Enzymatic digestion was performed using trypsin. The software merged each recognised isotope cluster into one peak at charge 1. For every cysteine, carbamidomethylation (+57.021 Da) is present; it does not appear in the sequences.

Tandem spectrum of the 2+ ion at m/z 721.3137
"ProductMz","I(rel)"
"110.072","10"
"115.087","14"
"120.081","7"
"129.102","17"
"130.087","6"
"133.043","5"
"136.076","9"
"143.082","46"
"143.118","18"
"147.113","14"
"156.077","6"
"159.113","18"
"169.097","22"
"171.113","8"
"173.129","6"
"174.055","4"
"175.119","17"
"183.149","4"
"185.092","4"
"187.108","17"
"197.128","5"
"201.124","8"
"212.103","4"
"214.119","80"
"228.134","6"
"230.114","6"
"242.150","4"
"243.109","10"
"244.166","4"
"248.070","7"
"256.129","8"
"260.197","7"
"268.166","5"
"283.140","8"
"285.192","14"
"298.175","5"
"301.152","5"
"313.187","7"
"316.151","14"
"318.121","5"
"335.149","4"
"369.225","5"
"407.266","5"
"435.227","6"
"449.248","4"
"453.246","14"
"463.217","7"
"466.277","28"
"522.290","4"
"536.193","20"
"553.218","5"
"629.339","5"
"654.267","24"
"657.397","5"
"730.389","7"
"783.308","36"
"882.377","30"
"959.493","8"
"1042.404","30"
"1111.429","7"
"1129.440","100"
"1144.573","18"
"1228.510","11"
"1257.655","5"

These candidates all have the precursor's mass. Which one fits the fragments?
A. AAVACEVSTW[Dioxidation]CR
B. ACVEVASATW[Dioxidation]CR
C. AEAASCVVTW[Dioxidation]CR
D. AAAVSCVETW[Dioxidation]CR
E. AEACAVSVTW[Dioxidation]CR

The answer is D.

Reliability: 90%
Labelled peaks:
115.09	a2
133.04	imm C(cam)
143.08	b2
143.12	internal AV-CO
159.11	internal VS-CO
169.10	internal VS-H2O
171.11	internal AV
175.12	y1
187.11	internal VS
214.12	b3
242.15	internal AAV
248.07	internal SC
285.19	a4
313.19	b4
318.12	y2-NH3
335.15	y2
536.19	y3-NH3
553.22	y3
654.27	y4
783.31	y5
882.38	y6
1042.40	y7
1111.43	y8-H2O
1129.44	y8
1228.51	y9